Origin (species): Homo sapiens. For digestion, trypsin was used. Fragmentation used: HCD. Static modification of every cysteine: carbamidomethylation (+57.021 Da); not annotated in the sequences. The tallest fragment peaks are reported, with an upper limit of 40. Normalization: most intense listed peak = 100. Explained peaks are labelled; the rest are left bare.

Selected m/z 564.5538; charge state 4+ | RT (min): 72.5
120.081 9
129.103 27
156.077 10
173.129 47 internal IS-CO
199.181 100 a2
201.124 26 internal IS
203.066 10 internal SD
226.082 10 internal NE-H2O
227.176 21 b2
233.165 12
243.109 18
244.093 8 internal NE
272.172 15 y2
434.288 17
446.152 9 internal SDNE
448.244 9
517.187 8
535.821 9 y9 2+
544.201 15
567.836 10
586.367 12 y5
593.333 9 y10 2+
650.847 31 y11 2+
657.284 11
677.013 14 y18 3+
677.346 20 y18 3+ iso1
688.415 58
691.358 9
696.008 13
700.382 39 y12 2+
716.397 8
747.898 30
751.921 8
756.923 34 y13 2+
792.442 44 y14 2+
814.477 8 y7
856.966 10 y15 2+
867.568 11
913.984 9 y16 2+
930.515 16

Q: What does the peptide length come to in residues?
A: Residue count: 20.

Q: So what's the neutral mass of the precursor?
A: 2254.186 Da, where the mass equals 4 times (m/z − 1.00728).

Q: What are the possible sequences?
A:
1. LISDNEALVDDKQLDSVKPR (very high, 99%)

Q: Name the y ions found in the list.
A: y2, y5, y7, y9, y10, y11, y12, y13, y14, y15, y16 and y18.

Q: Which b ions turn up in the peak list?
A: b2.

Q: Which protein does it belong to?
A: Zinc finger protein 40 (HIVEP1, P15822), residues 751 to 770.

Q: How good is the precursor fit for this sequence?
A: Theory gives m/z 564.5524; the error is then +2.5 ppm.